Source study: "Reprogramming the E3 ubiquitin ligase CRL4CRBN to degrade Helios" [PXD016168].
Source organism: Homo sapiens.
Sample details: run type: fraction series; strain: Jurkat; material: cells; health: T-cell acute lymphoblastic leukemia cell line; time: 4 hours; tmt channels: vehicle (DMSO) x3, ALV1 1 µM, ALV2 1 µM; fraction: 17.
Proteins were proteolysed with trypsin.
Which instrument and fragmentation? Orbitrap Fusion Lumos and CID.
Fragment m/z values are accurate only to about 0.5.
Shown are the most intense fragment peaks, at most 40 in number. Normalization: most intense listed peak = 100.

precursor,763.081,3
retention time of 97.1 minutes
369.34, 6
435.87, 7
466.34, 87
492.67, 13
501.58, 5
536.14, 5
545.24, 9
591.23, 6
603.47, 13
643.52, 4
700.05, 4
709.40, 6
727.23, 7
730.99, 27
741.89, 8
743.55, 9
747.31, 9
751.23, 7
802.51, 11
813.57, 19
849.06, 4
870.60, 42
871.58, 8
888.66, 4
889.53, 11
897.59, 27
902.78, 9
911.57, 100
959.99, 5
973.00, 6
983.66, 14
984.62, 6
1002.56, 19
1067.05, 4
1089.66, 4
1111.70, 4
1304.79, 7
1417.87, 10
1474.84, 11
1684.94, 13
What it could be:
  (+229.16)-LASQ(+0.98)GDSISSQLGPIHPPPR | 90%
Modified residues: a TMT 6/10/11-plex tag on the N-terminus and deamidation on Q4 | Formula: C97[13C]4H164N27[15N]O32 | Matched intensity: 77% | Protein: Far upstream element-binding protein 2 (KHSRP, Q92945) | Protein positions: 123-142 | Protein's organism: Homo sapiens | Precursor neutral mass: 2286.221 Da | Residues whose order the peaks leave open: A2-S3, Q4-D6, P14-I15, P18-R20
Fragment assignments: 369.34 [y3]; 466.34 [y4]; 603.47 [y5]; 813.57 [y7]; 870.60 [y8]; 435.87 [y8^2]; 983.66 [y9]; 492.67 [y9^2]; 1111.70 [y10]; 643.52 [y12^2]; 700.05 [y13^2]; 743.55 [y14^2]; 973.00 [y19^2]; 501.58 [b3]; 802.51 [b6]; 889.53 [b7]; 1002.56 [b8]; 1089.66 [b9]; 1304.79 [b11]; 1417.87 [b12]; 709.40 [b12^2]; 1474.84 [b13]; 1684.94 [b15]; 911.57 [b16^2]; 959.99 [b17^2]; 902.78 [b16-18^2]